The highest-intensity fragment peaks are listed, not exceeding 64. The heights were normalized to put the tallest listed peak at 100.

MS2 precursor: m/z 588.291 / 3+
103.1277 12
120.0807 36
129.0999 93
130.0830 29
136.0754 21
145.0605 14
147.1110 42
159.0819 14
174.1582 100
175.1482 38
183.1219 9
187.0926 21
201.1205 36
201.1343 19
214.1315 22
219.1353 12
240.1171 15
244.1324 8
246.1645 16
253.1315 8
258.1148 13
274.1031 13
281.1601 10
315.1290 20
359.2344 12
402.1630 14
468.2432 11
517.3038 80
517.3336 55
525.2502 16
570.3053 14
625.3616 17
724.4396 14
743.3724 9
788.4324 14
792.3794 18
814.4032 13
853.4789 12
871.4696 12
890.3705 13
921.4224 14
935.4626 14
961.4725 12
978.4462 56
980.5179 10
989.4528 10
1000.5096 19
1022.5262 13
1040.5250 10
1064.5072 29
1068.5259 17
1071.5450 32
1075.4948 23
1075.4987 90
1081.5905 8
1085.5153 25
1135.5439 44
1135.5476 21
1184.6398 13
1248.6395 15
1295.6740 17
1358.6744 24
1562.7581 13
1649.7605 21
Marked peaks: immonium Y = 136.0754, y1 = 147.1110, b2 = 201.1205, internal SGE = 274.1031, internal GEQ = 315.1290, internal SGEQ = 402.1630, y7++ = 468.2432, y5 = 625.3616, y6 = 788.4324, y7-CH4SO = 871.4696, y7 = 935.4626, y8-CH4SO = 1000.5096, y8 = 1064.5072, y9-CH4SO = 1071.5450, y9 = 1135.5439, y10 = 1248.6395, y11-H2O = 1358.6744, y13 = 1562.7581, y14 = 1649.7605
Top hit: LSGEQLAEM[+15.9949]YHELVK
Confidence in the match: 99%
Other candidates: none in contention
Modified residues: oxidation on M9
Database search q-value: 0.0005
Precursor neutral mass: 1761.851 Da
Cleavage: one end was not made by the enzyme

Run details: Protein cleavage by trypsin.